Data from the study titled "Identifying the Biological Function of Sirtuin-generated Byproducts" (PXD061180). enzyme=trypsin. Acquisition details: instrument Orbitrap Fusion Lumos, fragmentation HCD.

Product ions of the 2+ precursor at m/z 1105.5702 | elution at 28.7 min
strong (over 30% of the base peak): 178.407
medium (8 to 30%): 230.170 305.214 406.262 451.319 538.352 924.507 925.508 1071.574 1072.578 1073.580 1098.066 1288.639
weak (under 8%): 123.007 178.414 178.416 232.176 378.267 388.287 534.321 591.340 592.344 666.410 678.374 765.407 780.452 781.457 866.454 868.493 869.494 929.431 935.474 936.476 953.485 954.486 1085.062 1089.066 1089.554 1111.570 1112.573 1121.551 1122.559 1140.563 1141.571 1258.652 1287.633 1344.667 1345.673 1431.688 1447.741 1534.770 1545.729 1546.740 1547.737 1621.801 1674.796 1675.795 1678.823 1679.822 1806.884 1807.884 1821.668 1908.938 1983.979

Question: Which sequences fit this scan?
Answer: (+304.21)-TQGSSTSWFGSNQSK(+304.21)
ID confidence: 0.99
Next best: none in contention

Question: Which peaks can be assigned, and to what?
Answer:
y1: 451.32
y2: 538.35
y3: 666.41
y4: 780.45
y6: 924.51
y7: 1071.57
b1: 406.26
b2: 534.32
b3: 591.34
b4: 678.37
b5: 765.41
b6: 866.45
b7: 953.49
b7-H2O: 935.47
b8-H2O: 1121.55
a1: 378.27
cleaved tag: 305.21
b7-H2O M+1: 936.48
y7 M+1: 1072.58
y7 M+2: 1073.58

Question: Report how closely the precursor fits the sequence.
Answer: -0.1 ppm, based on a calculated m/z of 1105.5703.

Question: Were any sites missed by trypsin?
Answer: No missed cleavages.

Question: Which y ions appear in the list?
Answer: y1, y2, y3, y4, y6 and y7.

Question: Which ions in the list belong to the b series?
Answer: b1, b2, b3, b4, b5, b6 and b7.